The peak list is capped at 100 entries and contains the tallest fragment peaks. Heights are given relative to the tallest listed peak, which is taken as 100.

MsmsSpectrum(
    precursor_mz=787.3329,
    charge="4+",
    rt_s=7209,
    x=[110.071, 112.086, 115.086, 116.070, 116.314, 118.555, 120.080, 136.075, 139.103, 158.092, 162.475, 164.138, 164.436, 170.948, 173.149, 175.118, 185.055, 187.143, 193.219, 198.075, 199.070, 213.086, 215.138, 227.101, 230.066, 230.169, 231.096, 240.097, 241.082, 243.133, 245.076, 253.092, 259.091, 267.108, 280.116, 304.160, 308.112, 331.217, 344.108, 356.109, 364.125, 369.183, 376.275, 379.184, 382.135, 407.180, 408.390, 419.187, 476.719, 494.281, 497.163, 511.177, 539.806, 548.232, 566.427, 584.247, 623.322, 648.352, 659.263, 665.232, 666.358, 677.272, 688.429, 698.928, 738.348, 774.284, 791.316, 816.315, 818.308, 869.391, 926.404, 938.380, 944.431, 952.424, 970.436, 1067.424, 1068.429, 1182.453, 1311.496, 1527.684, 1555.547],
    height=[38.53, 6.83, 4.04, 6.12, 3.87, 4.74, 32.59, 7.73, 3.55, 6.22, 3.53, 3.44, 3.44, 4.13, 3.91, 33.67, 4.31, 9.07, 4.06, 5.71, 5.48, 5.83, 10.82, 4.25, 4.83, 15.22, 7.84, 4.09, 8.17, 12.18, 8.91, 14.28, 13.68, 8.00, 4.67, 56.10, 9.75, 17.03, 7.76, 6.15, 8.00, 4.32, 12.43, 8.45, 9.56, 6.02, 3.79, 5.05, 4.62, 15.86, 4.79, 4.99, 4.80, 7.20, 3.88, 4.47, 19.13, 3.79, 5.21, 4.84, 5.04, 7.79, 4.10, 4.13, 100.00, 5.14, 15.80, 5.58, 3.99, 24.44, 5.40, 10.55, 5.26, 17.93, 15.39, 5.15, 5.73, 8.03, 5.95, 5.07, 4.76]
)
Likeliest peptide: [TMT6plex]-TYEDMTLEELEDHEDEFNEEDER (high)
Molecular formula: C128[13C]4H193N30[15N]O56S; Monoisotopic mass: 3145.3033 Da; Intensity explained: 74%; Bond coverage: 16 of 22; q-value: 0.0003; Protein match: Phosducin-like protein 3 (PDCL3, Q9H2J4); Taxon: Homo sapiens; Precursor neutral mass: 3145.302 Da; Order not shown by the fragments: L7-H13
Identified fragments: 110.071 (imm(H)); 112.086 (imm(R-NH3)); 120.080 (imm(F)); 136.075 (imm(Y)); 158.092 (y1-NH3); 175.118 (y1); 187.143 (internal TL-CO); 215.138 (internal TL); 230.169 (intact tag); 231.096 (internal EE-CO); 241.082 (internal EE-H2O); 243.133 (internal LE); 245.076 (internal ED); 253.092 (internal DH); 259.091 (internal EE); 267.108 (internal HE); 304.160 (y2); 331.217 (b1); 364.125 (internal EDH-H2O); 382.135 (internal EDH); 419.187 (y3); 494.281 (b2); 497.163 (internal DHED); 511.177 (internal EDHE); 548.232 (y4); 623.322 (b3); 659.263 (y5-H2O); 677.272 (y5); 738.348 (b4); 774.284 (y6-NH3); 791.316 (y6); 869.391 (b5); 938.380 (y7); 952.424 (b6-H2O); 970.436 (b6); 1067.424 (y8); 1068.429 (y8 iso1); 1182.453 (y9); 1311.496 (y10)

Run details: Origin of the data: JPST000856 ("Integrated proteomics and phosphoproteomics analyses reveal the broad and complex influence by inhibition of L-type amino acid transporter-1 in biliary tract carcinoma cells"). Sample source (organism): Homo sapiens. Recorded for this sample: strain: HuCCT1; material: biliary tract cancer cells; extract: whole proteome. Enzyme used for proteolysis: trypsin. Instrument: Q Exactive.